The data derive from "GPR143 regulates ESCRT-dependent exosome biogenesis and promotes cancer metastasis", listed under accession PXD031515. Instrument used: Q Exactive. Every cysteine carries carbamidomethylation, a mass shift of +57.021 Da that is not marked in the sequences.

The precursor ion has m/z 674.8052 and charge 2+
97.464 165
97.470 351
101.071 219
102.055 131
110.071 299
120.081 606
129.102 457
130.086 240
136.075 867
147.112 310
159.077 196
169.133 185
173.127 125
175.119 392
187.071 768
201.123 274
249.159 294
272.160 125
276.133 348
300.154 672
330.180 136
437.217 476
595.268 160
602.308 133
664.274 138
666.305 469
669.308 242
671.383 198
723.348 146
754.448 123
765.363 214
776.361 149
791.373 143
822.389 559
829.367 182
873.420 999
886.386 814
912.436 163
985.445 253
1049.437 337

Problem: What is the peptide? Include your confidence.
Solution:
1. GELYGYACM[Oxidation]IR, almost certain

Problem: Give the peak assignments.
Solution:
* 175.119 = y(1)+
* 595.268 = y(4)+
* 666.305 = y(5)+
* 829.367 = y(6)+
* 886.386 = y(7)+
* 187.071 = b(2)+
* 300.154 = b(3)+
* 602.308 = y(5)-CH4SO+
* 765.363 = y(6)-CH4SO+
* 822.389 = y(7)-CH4SO+
* 985.445 = y(8)-CH4SO+
* 159.077 = a(2)+
* 272.160 = a(3)+
* 102.055 = imm E
* 136.075 = imm Y

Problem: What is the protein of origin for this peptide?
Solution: Schlafen family member 11 (SLFN11, Q7Z7L1), residues 306 to 316.